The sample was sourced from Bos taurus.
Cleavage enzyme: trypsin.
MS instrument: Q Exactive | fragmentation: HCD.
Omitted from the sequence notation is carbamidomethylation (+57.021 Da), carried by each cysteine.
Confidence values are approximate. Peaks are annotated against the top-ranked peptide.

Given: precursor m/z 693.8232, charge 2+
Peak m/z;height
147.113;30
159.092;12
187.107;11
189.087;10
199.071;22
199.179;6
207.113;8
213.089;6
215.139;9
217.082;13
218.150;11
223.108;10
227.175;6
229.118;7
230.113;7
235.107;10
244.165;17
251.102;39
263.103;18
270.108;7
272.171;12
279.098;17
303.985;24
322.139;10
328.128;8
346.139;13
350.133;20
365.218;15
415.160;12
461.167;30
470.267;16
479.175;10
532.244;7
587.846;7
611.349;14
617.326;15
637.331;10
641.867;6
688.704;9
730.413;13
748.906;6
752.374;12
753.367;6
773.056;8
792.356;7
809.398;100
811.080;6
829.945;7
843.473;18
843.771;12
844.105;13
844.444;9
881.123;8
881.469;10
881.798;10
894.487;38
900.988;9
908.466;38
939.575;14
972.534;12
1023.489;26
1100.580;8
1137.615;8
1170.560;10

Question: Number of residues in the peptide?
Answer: It has 12 residues.

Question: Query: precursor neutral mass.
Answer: By the relation M = (m/z − 1.00728) × 2, M is 1385.632 Da.

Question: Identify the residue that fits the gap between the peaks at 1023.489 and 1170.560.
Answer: That is a gap of 147.071, so it matches phenylalanine (F) (residue mass 147.068).

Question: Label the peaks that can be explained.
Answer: 809.398 [y7], 908.466 [y8], 461.167 [b4-H2O], 147.113 [y1], 1023.489 [y9], 199.071 [b2-H2O], 350.133 [internal SFD], 365.218 [y3], 217.082 [b2], 346.139 [b3-H2O], 752.374 [y6], 218.150 [y2], 189.087 [a2], 479.175 [b4], 1170.560 [y10]

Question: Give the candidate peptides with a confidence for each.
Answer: ESFDVGCNLFAK
P(correct): 0.99

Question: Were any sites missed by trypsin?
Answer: None present.

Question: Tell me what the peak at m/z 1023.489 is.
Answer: m/z 1023.489 = y9; the last 9 residues (DVGCNLFAK), charge 1+.

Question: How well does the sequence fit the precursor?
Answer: m/z (calc) = 693.8216; error = +2.4 ppm.